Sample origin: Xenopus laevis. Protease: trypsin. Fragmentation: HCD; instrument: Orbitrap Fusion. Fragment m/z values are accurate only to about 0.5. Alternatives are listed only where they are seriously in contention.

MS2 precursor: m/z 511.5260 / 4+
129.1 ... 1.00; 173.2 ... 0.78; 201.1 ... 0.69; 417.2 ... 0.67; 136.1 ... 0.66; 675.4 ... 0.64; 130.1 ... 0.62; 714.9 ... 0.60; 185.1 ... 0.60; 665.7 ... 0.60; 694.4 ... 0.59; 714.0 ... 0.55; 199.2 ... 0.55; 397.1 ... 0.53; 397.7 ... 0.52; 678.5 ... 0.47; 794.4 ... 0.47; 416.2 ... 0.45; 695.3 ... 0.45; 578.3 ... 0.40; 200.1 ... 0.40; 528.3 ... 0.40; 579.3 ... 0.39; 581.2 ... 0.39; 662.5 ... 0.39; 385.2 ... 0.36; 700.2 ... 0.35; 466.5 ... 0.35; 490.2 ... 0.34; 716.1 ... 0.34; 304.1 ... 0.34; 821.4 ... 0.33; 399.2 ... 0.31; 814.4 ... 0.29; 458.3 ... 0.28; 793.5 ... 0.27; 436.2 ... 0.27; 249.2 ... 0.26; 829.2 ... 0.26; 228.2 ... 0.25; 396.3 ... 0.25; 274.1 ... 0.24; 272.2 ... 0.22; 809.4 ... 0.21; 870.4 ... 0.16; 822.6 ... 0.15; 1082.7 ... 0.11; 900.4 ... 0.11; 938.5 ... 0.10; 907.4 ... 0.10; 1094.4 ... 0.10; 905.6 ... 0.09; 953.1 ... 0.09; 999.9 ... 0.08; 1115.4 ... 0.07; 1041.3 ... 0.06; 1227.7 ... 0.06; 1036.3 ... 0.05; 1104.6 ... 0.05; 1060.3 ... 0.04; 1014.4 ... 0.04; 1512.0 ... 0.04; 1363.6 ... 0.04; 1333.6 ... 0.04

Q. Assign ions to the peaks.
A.
ion	m/z
y2 +ER	304.1
y3 +I	417.2
y4++ +E	274.1
y12++	694.4
b2++ +LR	136.1
b3 +E	399.2
b9++	578.3
b11++ +SL	678.5
b12++ +A	714.0
b15++ +AEI	870.4
y8-NH3++ or y8-H2O++	436.2

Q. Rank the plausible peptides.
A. LREQETEIRSLAAEIER
Assignment confidence: 0.99

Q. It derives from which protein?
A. Arginine--tRNA ligase, cytoplasmic (rars1.S, A0A1L8GVE9), residues 12 to 28.